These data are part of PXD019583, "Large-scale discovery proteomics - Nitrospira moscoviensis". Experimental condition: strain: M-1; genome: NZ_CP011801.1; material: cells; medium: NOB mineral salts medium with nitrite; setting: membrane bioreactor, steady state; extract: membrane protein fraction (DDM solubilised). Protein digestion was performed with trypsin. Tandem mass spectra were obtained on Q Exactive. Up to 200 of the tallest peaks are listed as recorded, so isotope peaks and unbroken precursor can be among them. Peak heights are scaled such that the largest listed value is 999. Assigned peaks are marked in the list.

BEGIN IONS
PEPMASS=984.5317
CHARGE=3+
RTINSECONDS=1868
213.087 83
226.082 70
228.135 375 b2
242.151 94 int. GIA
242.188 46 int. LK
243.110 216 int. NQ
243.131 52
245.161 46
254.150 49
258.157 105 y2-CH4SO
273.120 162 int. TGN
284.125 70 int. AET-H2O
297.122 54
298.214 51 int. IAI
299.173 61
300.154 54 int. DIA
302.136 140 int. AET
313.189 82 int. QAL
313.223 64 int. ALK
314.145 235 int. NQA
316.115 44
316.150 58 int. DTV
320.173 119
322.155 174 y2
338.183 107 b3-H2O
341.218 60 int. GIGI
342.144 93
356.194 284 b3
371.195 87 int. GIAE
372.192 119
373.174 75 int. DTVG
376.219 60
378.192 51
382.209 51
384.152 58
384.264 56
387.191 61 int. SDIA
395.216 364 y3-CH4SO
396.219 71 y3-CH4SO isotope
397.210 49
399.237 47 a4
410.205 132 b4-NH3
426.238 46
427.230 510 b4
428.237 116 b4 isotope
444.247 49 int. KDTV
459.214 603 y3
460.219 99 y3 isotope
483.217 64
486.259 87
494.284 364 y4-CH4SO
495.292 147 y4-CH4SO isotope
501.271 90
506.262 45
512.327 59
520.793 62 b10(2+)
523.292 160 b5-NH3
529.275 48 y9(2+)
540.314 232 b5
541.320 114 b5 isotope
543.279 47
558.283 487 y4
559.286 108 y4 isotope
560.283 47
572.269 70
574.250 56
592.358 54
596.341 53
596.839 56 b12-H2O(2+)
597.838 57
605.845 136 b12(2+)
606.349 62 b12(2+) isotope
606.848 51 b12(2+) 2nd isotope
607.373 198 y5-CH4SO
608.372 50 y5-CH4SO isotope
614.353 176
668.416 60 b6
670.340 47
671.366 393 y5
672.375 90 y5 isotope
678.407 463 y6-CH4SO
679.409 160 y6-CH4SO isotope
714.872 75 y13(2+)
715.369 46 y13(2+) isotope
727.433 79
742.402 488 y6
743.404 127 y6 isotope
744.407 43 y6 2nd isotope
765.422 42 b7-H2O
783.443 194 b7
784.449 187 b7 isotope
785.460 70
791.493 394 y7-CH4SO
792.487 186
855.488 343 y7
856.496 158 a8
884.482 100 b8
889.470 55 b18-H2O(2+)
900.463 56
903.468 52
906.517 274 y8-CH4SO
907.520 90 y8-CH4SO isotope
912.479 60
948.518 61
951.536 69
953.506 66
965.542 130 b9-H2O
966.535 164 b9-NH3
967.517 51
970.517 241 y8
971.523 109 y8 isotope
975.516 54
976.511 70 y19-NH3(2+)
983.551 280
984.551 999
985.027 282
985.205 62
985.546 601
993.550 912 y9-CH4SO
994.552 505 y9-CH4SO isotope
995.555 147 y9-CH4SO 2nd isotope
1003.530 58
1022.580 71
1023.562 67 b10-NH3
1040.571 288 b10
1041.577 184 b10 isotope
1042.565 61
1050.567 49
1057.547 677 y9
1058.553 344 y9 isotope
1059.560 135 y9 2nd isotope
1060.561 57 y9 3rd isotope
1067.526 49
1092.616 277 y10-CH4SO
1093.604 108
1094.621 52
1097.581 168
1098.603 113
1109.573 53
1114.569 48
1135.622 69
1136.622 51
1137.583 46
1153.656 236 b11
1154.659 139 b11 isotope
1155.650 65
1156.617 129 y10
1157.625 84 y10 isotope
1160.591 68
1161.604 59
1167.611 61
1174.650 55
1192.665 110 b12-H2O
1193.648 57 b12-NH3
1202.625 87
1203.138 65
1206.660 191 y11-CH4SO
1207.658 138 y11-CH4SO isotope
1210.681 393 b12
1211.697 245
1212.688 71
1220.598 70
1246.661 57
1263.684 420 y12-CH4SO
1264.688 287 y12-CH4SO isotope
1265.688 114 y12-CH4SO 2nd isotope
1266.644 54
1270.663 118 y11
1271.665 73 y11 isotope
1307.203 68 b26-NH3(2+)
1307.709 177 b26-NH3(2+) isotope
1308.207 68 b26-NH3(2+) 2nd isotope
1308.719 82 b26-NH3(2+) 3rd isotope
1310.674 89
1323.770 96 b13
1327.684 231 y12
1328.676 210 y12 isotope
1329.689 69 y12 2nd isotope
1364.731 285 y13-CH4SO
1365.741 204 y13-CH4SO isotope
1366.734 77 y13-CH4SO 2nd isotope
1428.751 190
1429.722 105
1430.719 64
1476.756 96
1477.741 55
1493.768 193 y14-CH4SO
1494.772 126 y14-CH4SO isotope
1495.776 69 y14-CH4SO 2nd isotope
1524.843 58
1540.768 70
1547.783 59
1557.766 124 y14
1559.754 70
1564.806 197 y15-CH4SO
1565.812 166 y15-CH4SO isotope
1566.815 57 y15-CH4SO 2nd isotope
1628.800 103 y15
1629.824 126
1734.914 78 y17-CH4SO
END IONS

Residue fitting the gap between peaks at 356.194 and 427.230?
For a gap of 71.036, the match is alanine (A), with residue mass 71.037.

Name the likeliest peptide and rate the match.
INQALKDTVGIGIAETGNVSDIAIVHM[Oxidation]R
Certainty: almost certain, 99%

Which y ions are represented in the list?
y2, y3, y4, y5, y6, y7, y8, y9, y10, y11, y12, y13, y14 and y15.

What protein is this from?
TonB-dependent receptor (NITMOv2_1614, A0A0K2GAR6), residues 90 to 117.

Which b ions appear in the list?
b2, b3, b4, b5, b6, b7, b8, b10, b11, b12 and b13.

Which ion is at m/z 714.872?
m/z 714.872 = y13(2+); the last 13 residues (TGNVSDIAIVHMR), charge 2+.